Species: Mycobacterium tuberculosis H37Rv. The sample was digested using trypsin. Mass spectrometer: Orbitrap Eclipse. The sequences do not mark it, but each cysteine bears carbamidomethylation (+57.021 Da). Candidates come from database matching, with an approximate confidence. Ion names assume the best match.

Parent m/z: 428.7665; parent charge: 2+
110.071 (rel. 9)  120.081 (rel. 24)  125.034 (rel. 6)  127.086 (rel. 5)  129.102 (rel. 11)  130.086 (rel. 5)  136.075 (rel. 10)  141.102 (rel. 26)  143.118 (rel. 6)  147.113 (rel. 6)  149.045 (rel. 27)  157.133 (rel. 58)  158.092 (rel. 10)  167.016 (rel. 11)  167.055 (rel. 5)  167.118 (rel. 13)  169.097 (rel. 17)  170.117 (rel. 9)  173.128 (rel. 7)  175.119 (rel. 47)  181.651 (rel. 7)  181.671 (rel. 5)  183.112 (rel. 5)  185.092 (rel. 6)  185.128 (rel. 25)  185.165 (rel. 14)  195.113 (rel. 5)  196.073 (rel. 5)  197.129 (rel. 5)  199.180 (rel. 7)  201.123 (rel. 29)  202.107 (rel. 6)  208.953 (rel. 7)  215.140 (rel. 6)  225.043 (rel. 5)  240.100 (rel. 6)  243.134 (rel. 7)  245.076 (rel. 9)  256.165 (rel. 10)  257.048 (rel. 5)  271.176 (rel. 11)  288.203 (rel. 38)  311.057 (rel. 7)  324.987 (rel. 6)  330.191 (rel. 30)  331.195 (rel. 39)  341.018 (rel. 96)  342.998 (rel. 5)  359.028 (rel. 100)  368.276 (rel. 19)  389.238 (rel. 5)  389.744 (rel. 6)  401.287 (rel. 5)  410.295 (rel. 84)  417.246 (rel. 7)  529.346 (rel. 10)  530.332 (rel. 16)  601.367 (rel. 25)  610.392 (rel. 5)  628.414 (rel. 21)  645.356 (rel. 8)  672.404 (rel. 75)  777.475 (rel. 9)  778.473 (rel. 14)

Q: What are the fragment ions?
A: 175.119 -> y1; 288.203 -> y2; 417.246 -> y3; 530.332 -> y4; 601.367 -> y5; 672.404 -> y6; 185.128 -> b2; 256.165 -> b3; 158.092 -> y1-NH3; 271.176 -> y2-NH3; 167.118 -> b2-H2O; 157.133 -> a2

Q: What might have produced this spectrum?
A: ALAALELR
Estimated probability: 95%

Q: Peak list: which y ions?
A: y1, y2, y3, y4, y5 and y6.

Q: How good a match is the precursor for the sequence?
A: Compared with the calculated m/z (428.7662), the error amounts to +0.8 ppm.

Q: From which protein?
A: Possible conserved transmembrane protein (Rv0779c, P71833), residues 190 to 197.